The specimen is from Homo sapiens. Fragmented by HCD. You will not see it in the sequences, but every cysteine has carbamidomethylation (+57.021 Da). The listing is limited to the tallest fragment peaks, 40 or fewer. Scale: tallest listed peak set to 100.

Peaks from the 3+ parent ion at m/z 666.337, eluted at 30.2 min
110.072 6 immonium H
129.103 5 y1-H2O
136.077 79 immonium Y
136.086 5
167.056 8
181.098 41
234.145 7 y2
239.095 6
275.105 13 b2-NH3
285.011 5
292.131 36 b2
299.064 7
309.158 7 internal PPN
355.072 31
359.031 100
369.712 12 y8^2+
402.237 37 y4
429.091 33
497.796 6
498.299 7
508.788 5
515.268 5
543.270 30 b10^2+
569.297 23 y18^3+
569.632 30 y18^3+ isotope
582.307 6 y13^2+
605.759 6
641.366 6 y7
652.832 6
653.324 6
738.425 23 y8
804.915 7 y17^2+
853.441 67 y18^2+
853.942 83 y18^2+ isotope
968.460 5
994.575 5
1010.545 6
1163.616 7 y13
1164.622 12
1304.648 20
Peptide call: YQPPNPHPGPSSPPAAPASK (90%)
Share of listed intensity explained: 60%
Bond coverage: 8 of 19
Source protein: Ribonuclease P protein subunit p25 (RPP25, Q9BUL9)
Protein positions: 151-170
Protein's organism: Homo sapiens
Measured neutral mass: 1995.989 Da